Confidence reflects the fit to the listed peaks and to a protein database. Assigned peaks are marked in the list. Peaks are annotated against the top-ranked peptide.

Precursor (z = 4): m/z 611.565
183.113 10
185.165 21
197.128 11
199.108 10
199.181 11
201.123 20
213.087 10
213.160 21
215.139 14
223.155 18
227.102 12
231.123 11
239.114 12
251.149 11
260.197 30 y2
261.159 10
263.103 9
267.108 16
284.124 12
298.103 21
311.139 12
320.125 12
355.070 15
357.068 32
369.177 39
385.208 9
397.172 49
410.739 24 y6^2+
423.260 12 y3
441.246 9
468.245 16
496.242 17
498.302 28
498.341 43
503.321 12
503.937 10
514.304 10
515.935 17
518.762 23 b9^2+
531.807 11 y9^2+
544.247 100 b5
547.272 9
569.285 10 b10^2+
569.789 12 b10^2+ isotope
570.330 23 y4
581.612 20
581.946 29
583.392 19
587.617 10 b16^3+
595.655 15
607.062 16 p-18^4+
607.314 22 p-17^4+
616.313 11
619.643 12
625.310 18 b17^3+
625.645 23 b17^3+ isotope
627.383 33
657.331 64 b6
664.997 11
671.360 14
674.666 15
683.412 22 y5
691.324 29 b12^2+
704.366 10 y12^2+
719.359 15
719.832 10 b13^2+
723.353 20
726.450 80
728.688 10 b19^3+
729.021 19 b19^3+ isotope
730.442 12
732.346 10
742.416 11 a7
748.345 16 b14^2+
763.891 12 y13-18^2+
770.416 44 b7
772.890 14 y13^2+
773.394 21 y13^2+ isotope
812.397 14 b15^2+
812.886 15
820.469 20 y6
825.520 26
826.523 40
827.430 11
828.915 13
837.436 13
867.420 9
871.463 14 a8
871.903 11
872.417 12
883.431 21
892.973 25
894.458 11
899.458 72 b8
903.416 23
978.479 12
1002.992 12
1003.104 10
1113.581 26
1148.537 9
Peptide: RTGNDLIEHTEDGGKHIFYIK (near certain)
Modifications: none
Share of listed intensity explained: 38%
Bond coverage: 14 of 20
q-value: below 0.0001
Organism: Chlorobaculum tepidum
Measured neutral mass: 2442.231 Da

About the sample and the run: Taxon: Chlorobaculum tepidum TLS. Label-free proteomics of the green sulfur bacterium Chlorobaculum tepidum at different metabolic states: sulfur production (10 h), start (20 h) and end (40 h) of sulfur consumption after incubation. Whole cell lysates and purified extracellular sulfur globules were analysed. Sample conditions: material: whole cell lysate; time: 20 hours post incubation. Protein cleavage by trypsin. MS2 fragmentation method: HCD.